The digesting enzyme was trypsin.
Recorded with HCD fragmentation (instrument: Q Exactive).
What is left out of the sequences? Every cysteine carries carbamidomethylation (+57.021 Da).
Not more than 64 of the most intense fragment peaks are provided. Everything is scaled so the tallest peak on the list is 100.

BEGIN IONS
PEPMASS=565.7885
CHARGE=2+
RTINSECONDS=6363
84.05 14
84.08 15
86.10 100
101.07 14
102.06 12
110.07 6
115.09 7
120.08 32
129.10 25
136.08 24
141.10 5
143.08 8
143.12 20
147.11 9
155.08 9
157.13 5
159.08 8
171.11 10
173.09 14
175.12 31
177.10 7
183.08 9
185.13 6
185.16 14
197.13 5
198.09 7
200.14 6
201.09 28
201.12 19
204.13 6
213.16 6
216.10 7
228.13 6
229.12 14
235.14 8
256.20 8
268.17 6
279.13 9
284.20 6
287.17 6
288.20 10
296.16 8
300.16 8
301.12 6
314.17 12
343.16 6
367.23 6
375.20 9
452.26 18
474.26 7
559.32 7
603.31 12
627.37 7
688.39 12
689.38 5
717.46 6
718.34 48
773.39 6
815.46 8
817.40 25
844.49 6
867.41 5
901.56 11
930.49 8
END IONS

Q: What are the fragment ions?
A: 175.12 y1 +R | 375.20 y3 +AQ[Deamidated] | 474.26 y4 +V | 603.31 y5 +E | 718.34 y6 +D | 817.40 y7 +V | 930.49 y8 +L | 201.09 b2 +EA | 314.17 b3 +L | 183.08 b2-18 | 296.16 b3-18 | 102.06 a1 | 173.09 a2 | 284.20 internal ALV | 300.16 internal EVA | 84.05 E-18 immonium | 86.10 L/I immonium

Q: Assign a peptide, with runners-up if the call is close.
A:
#1 EALVDEVAQ[Deamidated]R | 98%